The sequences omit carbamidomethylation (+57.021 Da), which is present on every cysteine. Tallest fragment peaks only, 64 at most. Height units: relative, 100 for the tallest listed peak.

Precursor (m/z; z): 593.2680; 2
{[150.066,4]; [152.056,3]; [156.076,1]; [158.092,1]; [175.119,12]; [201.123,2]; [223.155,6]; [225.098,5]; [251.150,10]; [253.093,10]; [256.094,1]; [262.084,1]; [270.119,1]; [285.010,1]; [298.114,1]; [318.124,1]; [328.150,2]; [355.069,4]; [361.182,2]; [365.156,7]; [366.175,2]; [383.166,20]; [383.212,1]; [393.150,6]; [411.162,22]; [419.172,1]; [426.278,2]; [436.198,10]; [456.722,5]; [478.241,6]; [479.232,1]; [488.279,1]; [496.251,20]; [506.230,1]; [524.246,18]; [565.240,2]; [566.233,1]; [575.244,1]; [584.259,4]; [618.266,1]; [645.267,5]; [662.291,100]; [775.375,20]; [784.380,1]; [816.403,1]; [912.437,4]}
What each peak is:
| m/z | ion |
|---|---|
| 175.119 | y1+ +R |
| 436.198 | y3+ +TC |
| 565.240 | y4+ +E |
| 662.291 | y5+ +P |
| 775.375 | y6+ +L |
| 912.437 | y7+ +H |
| 456.722 | y7++ |
| 411.162 | b4+ |
| 524.246 | b5+ +L |
| 158.092 | y1-NH3+ |
| 318.124 | y2-NH3+ |
| 419.172 | y3-NH3+ |
| 645.267 | y5-NH3+ |
| 256.094 | b3-H2O+ |
| 393.150 | b4-H2O+ |
| 383.166 | a4+ |
| 496.251 | a5+ |
| 584.259 | prec-H2O++ |
| 223.155 | HL-CO internal |
| 225.098 | DH-CO internal |
| 251.150 | HL internal |
| 253.093 | DH internal |
| 262.084 | TC internal |
| 328.150 | PET internal |
| 366.175 | DHL internal |
Best match: GTDHLPETCR
Confidence: near certain, 99%
Modified residues: only the fixed ones; Theoretical neutral mass: 1184.5244 Da; Error: -2.5 ppm; Explained intensity: 86%; Backbone bonds with an ion: 6 of 9; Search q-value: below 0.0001; Residues the ladder does not order: G1-D3, T8-C9

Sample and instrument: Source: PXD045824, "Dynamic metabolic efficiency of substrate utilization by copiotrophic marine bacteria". Species in the dataset: Alteromonas macleodii and Ruegeria pomeroyi DSS-3. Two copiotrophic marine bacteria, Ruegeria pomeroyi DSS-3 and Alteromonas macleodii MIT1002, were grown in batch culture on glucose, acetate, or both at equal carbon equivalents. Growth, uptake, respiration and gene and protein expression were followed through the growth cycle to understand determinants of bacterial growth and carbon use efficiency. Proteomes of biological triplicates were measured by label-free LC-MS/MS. Sample conditions: strain: DSS-3; material: cells; medium: acetate. Protease for the digest: trypsin. Instrument for these spectra: Orbitrap Fusion.